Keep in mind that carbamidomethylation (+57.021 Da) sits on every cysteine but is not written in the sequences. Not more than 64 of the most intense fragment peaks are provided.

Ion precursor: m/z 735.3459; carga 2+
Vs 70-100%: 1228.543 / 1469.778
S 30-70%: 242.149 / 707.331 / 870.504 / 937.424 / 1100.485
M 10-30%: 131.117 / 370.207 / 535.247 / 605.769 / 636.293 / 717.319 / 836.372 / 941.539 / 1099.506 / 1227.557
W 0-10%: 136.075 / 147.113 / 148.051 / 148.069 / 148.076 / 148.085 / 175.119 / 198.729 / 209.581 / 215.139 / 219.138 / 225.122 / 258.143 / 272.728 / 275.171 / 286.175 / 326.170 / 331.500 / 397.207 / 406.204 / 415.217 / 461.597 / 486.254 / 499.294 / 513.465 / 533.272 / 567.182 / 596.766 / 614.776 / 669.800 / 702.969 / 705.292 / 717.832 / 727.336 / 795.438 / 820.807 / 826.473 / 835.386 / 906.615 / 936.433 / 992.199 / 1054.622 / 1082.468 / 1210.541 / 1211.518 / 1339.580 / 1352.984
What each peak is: imm. Y (136.075) | y1 (175.119) | b2-NH3 (225.122) | b2 (242.149) | b3 (370.207) | y4 (406.204) | b4 (533.272) | y5 (535.247) | y11-H2O++ (605.769) | y11++ (614.776) | y6 (636.293) | y12-H2O++ (669.800) | y7 (707.331) | y8 (836.372) | y9 (937.424) | y10-H2O (1082.468) | y10 (1100.485) | y11-H2O (1210.541) | y11-NH3 (1211.518) | y11 (1228.543) | y12-NH3 (1339.580)
ID: LQQYTQ(deam)ATESSGR
ID confidence: 99%
PTMs: deamidation on Q6; Elemental formula: C60H96N18O25; Calculated mass: 1468.6794 Da; Mass error: -1.5 ppm; Organism: Mus musculus; Residues the ladder does not order: L1-Q2, S10-G12

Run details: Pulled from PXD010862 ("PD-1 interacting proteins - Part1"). Taxonomy: Mus musculus. Proteins were cut into peptides with trypsin. Instrument = Orbitrap Fusion Lumos. Fragment m/z values are singly charged equivalents where a charge could be assigned, and as recorded otherwise.